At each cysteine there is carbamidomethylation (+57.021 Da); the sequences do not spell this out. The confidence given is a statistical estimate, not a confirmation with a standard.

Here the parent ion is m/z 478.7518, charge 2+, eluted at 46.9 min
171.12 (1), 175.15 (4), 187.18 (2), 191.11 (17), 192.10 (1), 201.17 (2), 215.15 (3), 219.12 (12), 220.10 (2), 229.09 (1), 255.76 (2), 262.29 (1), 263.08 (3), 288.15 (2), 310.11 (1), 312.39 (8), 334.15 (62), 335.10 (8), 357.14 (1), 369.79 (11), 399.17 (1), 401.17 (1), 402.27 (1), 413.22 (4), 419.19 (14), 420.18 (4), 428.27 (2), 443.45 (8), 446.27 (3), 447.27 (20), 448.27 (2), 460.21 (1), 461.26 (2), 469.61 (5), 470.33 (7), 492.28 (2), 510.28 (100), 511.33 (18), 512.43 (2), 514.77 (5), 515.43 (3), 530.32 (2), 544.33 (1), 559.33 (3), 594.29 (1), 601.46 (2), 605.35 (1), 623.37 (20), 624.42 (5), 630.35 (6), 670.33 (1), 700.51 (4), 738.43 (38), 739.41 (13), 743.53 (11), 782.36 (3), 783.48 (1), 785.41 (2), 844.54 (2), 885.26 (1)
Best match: AFDLPTHR [99%]
Mods: none; Monoisotopic mass: 955.4876 Da; Share of listed intensity explained: 78%; Bond coverage: 6 of 7; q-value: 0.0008; Species: Cutibacterium granulosum; Observed mass: 955.489 Da; Order not shown by the fragments: T6-H7
Interpreted peaks:
175.15: y1
191.11: a2
219.12: b2
255.76: y4²⁺
312.39: y5²⁺
334.15: b3
369.79: y6²⁺
413.22: y3
419.19: a4
443.45: y7²⁺
447.27: b4
448.27: b4 13C
510.28: y4
511.33: y4 13C
544.33: b5
623.37: y5
624.42: y5 13C
738.43: y6
739.41: y6 13C
782.36: b7
783.48: b7 13C

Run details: The sample under study is from Cutibacterium granulosum DSM 20700. Proteins were cut into peptides with trypsin. For these measurements the instrument was Orbitrap Fusion Lumos and fragmentation was done by CID. Expect fragment mass errors of up to 0.5 m/z.